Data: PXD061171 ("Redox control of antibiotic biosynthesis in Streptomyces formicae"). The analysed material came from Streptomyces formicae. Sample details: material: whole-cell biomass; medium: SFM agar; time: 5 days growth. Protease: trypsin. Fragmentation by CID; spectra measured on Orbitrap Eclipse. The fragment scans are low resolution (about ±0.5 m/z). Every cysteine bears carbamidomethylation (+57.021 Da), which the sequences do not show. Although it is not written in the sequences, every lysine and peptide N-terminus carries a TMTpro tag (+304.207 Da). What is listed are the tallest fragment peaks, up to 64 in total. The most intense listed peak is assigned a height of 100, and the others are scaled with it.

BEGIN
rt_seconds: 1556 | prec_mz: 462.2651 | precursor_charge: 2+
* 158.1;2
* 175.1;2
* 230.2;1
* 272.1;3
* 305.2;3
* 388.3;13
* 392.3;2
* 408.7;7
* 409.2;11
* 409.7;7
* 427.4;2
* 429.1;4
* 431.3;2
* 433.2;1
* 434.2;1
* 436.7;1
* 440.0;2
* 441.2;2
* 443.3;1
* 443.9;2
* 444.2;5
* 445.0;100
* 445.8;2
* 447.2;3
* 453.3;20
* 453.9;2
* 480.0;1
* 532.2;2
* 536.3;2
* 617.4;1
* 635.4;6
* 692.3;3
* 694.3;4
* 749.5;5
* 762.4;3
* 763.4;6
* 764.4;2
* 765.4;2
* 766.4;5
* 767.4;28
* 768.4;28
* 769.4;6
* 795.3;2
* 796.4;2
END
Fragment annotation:
ion	m/z
y4	388.3
b4	635.4
b5 +G	692.3
b6 +G	749.5
b2-H2O	431.3
precursor-H2O++	453.3
Candidate sequences:
  SGSVGGR: firm, 98%
Chemical formula: C31[13C]7H67N11[15N]2O13; Calculated mass: 922.5157 Da; Error: -0.0 ppm; Protein match: Cytochrome (KY5_6931, A0A291QJP6); Residues: 759-765; Protein's organism: Streptomyces formicae